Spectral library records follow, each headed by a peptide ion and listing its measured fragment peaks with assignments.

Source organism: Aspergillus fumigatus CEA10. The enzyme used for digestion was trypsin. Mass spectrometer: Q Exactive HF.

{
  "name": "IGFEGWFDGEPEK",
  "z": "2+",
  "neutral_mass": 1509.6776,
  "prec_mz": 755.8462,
  "ions": [[120.081,999,"Imm-F"],[129.102,114,"y1-18"],[130.086,72,"y1-17"],[136.076,35],[147.113,149,"y1"],[159.091,126,"Imm-W"],[171.113,107,"b2"],[177.102,174,"int. GF-28"],[186.090,33],[199.108,68,"int. EP-28"],[205.097,87,"int. GF"],[218.150,34],[227.103,144,"int. EP"],[244.109,56,"int. GW"],[249.123,119,"int. FE-28"],[258.145,55,"y2-18"],[273.160,46],[276.156,53,"y2"],[277.118,91,"int. FE"],[318.184,47,"b3"],[334.140,83,"int. GFE"],[355.198,52,"y3-18"],[373.208,690,"y3"],[403.232,78],[463.229,33],[484.241,47,"y4-18"],[491.223,56],[549.245,34],[559.274,182,"y5"],[605.267,102],[663.383,41],[674.301,110,"y6"],[718.353,55],[821.367,178,"y7"],[833.380,159],[932.451,73],[1007.444,53,"y8"],[1064.465,136,"y9"],[1193.506,47,"y10"],[1397.597,47,"y12"]]
}
Est. probability: 99%

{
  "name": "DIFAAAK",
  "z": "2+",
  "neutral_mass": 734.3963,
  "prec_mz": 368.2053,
  "ions": [[120.081,245,"Imm-F"],[129.102,152,"y1-18"],[129.437,42],[130.086,89,"y1-17"],[141.102,131],[144.879,48],[145.500,52],[147.112,157,"y1"],[156.101,148],[191.118,74,"int. FA-28"],[201.123,999,"a2"],[217.991,98],[218.150,239,"y2"],[219.114,220,"int. FA"],[223.453,50],[229.116,55,"b2"],[246.500,43],[246.895,47],[289.186,132,"y3"],[290.149,223,"int. FAA"],[305.096,43],[360.222,84,"y4"],[507.295,242,"y5"],[752.445,50]]
}
Est. probability: 98%

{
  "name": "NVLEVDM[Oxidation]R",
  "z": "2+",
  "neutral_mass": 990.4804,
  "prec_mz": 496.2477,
  "ions": [[120.081,34],[127.087,178],[135.325,16],[136.075,40],[141.102,257],[158.092,29,"y1-17"],[168.112,17],[169.097,227],[175.119,99,"y1"],[185.165,30],[186.124,999,"a2"],[196.905,17],[214.118,199,"b2"],[215.139,57,"int. LE-28"],[216.734,32],[216.756,30],[234.394,16],[241.128,30],[243.134,44,"int. LE"],[258.156,439,"y2-64"],[268.167,42],[293.457,17],[322.154,170,"y2"],[327.204,29,"b3"],[373.182,43,"y3-64"],[437.184,28,"y3"],[450.008,18],[472.252,82,"y4-64"],[536.254,92,"y4"],[601.293,203,"y5-64"],[665.289,102,"y5"],[666.304,23],[687.362,22],[714.378,498,"y6-64"],[778.376,162,"y6"],[823.427,46],[887.428,30]]
}
Est. probability: 99%

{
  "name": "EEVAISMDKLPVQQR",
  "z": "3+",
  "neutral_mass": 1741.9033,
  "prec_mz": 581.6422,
  "ions": [[120.081,109],[129.102,364],[136.076,55],[143.082,61],[147.113,83],[157.134,131,"int. AI-28"],[175.119,119,"y1"],[183.150,52],[185.129,71,"int. AI"],[185.165,413],[191.085,67,"int. SM-28"],[195.076,70],[201.123,79,"int. IS"],[213.088,67],[213.160,105],[219.080,51,"int. SM"],[226.119,128],[229.118,85,"int. EV"],[231.098,224,"a2"],[241.086,100],[244.094,82],[244.130,178,"int. DK"],[259.092,180,"b2"],[312.153,108],[334.107,57,"int. SMD"],[340.151,350,"b3-18"],[365.219,97],[411.186,109,"b4-18"],[431.237,63,"y3"],[462.203,63,"int. SMDK"],[530.307,60,"y4"],[557.271,61],[575.283,118],[595.312,101],[627.358,999,"y5"],[708.395,85],[740.442,218,"y6"],[868.533,70,"y7"],[951.482,237],[983.563,75,"y8"]]
}
Est. probability: 99%